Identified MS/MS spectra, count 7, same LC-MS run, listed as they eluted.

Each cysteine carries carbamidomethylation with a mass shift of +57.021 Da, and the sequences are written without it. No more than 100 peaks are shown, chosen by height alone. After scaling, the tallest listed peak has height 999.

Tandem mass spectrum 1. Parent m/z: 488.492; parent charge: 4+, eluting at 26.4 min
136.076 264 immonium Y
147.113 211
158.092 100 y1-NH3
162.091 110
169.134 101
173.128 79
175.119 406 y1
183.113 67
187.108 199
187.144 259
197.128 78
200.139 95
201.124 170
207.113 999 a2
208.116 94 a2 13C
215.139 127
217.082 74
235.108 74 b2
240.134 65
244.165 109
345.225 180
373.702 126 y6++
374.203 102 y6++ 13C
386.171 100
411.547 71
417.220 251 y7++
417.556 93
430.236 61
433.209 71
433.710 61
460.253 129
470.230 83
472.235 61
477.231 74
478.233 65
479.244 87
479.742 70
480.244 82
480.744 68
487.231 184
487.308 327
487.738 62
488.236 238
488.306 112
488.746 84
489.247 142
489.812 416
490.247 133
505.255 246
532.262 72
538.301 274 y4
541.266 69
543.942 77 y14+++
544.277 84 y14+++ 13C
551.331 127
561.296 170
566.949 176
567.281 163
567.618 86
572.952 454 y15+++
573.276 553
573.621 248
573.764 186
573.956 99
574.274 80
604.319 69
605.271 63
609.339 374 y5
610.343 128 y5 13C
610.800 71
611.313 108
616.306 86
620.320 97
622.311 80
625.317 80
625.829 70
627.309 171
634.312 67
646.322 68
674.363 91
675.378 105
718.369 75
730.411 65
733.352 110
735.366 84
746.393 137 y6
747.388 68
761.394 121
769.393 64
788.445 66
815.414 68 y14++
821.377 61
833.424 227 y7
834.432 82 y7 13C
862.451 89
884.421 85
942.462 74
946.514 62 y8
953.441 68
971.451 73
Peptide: SFSSDRSHTLSHASYLR (prob. 99%)
Mods: none
Explained intensity: 32%
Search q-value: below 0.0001
Observed mass: 1949.939 Da

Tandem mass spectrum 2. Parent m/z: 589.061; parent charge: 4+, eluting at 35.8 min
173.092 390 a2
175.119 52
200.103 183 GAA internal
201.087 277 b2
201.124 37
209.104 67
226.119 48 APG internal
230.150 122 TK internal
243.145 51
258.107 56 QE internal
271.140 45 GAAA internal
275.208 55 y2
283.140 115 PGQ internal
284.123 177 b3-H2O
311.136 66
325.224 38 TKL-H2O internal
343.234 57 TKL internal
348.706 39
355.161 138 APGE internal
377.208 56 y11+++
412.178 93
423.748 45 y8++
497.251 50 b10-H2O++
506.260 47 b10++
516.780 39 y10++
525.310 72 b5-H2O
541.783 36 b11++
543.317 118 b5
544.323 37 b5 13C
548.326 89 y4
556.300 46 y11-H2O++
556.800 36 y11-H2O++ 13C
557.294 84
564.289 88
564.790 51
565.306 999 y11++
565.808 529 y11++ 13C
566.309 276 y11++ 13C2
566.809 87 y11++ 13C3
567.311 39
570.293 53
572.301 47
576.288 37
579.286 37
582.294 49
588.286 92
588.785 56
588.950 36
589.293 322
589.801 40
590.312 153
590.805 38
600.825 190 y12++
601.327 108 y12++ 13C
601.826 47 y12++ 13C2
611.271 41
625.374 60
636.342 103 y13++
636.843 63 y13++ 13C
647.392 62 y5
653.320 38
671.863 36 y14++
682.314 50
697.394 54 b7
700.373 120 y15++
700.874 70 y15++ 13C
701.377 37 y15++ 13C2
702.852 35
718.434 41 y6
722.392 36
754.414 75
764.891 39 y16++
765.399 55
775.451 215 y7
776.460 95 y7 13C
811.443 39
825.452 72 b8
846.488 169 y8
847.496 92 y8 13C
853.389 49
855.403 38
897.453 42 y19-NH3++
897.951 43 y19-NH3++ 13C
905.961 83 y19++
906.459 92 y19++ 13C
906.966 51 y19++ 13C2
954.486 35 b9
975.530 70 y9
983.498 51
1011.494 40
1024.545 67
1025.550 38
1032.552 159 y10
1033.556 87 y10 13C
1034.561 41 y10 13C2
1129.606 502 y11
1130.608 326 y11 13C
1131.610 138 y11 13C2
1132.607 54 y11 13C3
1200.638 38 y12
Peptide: AETKLPGQEGAAAPGEAGAVCLKK (prob. 99%)
Mods: only the fixed ones
Explained intensity: 77%
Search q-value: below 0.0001
From protein: G protein-regulated inducer of neurite outgrowth 1 (GPRIN1, Q7Z2K8)
Organism: Homo sapiens
Observed mass: 2352.215 Da

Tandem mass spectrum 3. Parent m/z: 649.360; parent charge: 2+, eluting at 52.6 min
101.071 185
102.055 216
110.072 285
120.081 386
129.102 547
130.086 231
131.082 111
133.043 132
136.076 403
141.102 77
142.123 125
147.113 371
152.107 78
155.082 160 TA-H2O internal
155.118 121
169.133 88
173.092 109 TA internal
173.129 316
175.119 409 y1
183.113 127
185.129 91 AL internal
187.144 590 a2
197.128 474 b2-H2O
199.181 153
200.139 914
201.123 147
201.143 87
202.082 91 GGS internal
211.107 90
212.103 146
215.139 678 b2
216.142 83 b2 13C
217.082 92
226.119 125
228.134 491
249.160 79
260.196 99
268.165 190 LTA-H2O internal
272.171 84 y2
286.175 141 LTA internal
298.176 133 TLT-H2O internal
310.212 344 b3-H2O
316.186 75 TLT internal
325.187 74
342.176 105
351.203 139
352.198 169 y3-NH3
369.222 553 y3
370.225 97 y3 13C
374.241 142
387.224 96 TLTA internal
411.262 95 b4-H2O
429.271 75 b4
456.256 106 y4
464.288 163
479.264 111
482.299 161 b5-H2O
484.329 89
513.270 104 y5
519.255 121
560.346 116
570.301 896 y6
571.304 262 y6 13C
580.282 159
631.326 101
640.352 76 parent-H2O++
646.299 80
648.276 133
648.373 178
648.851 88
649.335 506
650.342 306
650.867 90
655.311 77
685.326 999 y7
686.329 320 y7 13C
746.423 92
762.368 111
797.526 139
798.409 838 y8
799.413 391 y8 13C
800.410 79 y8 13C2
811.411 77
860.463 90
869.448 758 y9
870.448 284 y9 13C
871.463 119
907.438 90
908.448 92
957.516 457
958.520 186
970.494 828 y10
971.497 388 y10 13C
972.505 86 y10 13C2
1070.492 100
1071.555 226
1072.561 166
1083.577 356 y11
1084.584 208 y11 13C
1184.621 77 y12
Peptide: LTLTALDGGSPPR (prob. 99%)
Mods: none
Explained intensity: 52%
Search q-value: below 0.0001
Observed mass: 1296.705 Da

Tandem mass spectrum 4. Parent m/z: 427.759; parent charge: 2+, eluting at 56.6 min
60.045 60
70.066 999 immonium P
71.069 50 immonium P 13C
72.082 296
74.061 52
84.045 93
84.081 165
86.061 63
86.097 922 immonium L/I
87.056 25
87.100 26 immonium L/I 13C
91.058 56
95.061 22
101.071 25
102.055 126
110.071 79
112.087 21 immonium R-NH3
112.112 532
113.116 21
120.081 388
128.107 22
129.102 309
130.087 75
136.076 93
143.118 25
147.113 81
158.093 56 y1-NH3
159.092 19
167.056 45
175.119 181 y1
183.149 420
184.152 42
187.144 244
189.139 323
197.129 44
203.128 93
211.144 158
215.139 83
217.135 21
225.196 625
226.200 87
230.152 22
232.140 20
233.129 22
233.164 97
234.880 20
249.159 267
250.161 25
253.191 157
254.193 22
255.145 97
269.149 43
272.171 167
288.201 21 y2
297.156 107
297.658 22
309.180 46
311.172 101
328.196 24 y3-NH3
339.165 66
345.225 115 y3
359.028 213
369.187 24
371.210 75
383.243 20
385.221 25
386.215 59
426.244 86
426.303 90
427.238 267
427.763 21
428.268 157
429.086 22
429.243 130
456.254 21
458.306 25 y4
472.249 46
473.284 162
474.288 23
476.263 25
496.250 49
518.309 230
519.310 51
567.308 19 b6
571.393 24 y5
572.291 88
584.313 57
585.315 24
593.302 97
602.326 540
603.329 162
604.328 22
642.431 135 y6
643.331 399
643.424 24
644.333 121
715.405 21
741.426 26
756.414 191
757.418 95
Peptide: DPALLGLR (prob. 85%) or other (prob. 15%)
Mods: none
Explained intensity: 21%
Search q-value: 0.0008
From protein: Puratrophin-1 (PLEKHG4, Q58EX7)
Organism: Homo sapiens
Observed mass: 853.503 Da

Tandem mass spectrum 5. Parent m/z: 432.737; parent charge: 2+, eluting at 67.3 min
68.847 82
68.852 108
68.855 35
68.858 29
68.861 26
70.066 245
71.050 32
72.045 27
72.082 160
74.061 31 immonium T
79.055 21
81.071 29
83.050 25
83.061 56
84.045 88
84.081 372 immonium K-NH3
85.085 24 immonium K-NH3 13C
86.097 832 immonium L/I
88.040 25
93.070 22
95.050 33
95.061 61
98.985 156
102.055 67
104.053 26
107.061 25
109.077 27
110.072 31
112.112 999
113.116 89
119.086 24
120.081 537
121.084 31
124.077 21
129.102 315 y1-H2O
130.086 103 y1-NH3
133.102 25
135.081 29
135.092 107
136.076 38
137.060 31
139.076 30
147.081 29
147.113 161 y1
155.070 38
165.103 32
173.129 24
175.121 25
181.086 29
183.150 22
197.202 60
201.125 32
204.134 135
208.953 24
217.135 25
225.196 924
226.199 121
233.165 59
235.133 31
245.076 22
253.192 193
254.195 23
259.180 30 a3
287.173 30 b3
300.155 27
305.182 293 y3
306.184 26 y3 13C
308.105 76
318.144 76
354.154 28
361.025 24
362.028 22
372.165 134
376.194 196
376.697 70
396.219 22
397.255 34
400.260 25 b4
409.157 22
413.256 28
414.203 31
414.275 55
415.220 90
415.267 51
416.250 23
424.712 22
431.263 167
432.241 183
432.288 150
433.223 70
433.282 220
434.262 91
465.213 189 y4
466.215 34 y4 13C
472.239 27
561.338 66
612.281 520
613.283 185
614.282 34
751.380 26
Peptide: KTGICASK (prob. 85%) or other (prob. 15%)
Mods: only the fixed ones
Explained intensity: 24%
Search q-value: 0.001
From protein: Cytosolic phospholipase A2 gamma (PLA2G4C, Q9UP65)
Organism: Homo sapiens
Observed mass: 863.459 Da

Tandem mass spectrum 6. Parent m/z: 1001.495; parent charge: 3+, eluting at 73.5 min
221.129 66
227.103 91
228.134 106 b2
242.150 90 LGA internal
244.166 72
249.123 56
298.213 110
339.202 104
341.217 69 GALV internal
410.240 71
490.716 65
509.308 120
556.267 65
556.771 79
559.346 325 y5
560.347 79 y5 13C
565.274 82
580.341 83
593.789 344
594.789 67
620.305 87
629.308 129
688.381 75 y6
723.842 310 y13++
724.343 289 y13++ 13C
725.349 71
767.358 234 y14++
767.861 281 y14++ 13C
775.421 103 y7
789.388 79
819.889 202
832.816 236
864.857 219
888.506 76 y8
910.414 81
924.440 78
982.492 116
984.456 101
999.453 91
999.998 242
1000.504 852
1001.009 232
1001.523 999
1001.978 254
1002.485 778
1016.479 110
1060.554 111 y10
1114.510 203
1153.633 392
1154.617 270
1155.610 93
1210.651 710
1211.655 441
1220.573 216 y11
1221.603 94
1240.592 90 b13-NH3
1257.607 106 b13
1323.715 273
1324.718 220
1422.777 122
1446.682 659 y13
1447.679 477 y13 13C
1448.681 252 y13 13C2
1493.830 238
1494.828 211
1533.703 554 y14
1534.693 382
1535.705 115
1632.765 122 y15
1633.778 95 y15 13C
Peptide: QVSVTNDGSQLGALVSPECGDLSEPTTLK (prob. 90%)
Mods: only the fixed ones
Explained intensity: 32%
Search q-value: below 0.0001
From protein: IQ motif and SEC7 domain-containing protein 1 (IQSEC1, Q6DN90)
Organism: Homo sapiens
Observed mass: 3001.463 Da

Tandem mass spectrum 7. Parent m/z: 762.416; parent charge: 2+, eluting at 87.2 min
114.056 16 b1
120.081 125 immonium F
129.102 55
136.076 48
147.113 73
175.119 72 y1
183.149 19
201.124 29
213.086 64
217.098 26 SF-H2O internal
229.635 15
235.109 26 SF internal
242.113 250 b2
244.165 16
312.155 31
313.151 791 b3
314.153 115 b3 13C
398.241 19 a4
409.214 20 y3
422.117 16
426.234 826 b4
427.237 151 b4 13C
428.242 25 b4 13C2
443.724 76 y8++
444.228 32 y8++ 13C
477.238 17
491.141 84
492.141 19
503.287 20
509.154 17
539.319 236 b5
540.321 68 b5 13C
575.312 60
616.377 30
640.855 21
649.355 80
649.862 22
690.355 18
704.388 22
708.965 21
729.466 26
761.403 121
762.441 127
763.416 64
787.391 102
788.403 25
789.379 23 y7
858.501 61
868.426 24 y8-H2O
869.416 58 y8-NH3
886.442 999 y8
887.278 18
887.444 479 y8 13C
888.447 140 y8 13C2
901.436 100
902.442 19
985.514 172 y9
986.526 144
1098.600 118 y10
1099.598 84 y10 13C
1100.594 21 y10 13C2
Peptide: [+42.0106]-AQALLVPPGPESFR (prob. 99%)
Mods: acetylation on the N-terminus
Explained intensity: 76%
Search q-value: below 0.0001
Observed mass: 1522.817 Da

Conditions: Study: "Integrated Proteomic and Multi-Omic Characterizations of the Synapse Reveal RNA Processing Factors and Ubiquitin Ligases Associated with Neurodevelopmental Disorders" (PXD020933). Species in the dataset: Homo sapiens and Mus musculus. PSD fractionation (sucrose/Triton/deoxycholate) or antibody immunoprecipitation from cortex lysate; SDS-PAGE, gel slices trypsin-digested, peptides extracted, stage-tip desalting; nanoLC (EASY-nLC1200) on Q Exactive Plus Orbitrap. The protease here was trypsin. The technique used to fragment the peptides was HCD.